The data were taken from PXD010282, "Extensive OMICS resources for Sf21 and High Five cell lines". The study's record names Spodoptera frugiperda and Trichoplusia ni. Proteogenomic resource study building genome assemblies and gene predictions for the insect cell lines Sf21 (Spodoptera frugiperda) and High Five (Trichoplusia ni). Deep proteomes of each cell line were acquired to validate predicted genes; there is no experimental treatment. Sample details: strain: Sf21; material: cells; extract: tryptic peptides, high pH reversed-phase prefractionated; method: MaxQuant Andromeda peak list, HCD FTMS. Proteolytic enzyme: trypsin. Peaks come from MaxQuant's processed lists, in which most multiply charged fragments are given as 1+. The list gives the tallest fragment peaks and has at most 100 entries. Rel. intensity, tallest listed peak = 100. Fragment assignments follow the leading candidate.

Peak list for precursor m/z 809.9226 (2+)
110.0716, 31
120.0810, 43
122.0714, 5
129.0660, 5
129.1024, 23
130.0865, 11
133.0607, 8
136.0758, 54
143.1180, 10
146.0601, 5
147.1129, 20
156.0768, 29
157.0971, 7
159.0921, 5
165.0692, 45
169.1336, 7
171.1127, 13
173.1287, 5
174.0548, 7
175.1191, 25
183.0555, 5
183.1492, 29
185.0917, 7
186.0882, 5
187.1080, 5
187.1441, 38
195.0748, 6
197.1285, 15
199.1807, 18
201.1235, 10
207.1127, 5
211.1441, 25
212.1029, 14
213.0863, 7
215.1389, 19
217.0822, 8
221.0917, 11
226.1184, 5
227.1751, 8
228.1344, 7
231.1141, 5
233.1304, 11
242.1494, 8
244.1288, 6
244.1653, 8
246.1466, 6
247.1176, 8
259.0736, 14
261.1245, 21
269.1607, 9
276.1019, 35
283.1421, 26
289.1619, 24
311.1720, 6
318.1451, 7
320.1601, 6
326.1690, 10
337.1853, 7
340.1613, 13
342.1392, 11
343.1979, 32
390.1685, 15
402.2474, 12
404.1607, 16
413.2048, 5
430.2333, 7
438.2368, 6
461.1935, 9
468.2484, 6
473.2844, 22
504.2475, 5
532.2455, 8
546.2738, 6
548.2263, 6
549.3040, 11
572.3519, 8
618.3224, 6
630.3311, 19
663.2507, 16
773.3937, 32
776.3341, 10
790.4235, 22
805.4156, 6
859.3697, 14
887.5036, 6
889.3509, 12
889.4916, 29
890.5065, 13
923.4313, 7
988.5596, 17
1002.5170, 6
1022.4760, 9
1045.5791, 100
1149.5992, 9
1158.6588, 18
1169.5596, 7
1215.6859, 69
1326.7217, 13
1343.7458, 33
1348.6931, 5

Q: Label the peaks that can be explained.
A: 175.1191: y1 | 289.1619: y3 | 402.2474: y4 | 473.2844: y5 | 572.3519: y6 | 790.4235: y7 | 889.4916: y8 | 988.5596: y9 | 1045.5791: y10 | 1158.6588: y11 | 1215.6859: y12 | 1343.7458: y13 | 276.1019: b2 | 404.1607: b3 | 773.3937: y7-NH3 | 1326.7217: y13-NH3 | 212.1029: b2-CH4SO | 259.0736: b2-NH3 | 340.1613: b3-CH4SO | 228.1344: internal GLG | 242.1494: internal ALG | 159.0921: W immonium

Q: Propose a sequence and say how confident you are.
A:
1. M(ox)QQGLGVVW(diox)VALGGR | 0.90

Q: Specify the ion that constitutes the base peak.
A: m/z 1045.5791 represents y10, namely the last 10 residues (GVVWVALGGR), charge 1+.

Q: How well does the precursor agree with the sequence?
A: The theoretical m/z is 809.9221, which gives an error of +0.6 ppm.